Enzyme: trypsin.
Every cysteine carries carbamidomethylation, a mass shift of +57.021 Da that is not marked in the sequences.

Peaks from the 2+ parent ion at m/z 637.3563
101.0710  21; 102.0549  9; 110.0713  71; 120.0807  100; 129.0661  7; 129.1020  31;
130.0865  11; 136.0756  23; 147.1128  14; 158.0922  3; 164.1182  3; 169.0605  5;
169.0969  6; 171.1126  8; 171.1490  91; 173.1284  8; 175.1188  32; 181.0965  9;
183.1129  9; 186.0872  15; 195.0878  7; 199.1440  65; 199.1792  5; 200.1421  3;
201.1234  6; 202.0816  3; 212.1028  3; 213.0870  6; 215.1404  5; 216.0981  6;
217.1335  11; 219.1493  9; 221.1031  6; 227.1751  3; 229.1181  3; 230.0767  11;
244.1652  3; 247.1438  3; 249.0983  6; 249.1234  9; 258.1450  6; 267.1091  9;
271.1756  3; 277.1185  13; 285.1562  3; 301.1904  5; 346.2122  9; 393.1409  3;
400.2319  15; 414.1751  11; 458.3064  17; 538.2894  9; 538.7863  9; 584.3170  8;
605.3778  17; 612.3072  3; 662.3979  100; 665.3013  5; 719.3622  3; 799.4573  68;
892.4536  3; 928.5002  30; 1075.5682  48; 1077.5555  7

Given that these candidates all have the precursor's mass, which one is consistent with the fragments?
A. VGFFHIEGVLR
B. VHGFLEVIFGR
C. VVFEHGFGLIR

Candidate C: VVFEHGFGLIR.

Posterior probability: 99%
Annotated peaks: imm(F) 120.08 | y(6)+ 662.40 | a(2)+ 171.15 | imm(H) 110.07 | y(7)+ 799.46 | b(2)+ 199.14 | y(9)+ 1075.57 | y(1)+ 175.12 | y(8)+ 928.50 | y(4)+ 458.31 | y(5)+ 605.38 | y(7)++ 400.23 | internal-FE 277.12 | internal-FEH 414.18 | y(9)++ iso1 538.79 | b(3)+ 346.21 | internal-VF-CO 219.15 | internal-EH 267.11 | y(9)++ 538.29 | internal-FE-CO 249.12 | imm(E) 102.05 | internal-GL 171.11 | internal-HG 195.09 | internal-EH-H2O 249.10 | internal-LI-CO 199.18 | y(2)-NH3+ 271.18 | internal-VF 247.14 | y(1)-NH3+ 158.09 | internal-LI 227.18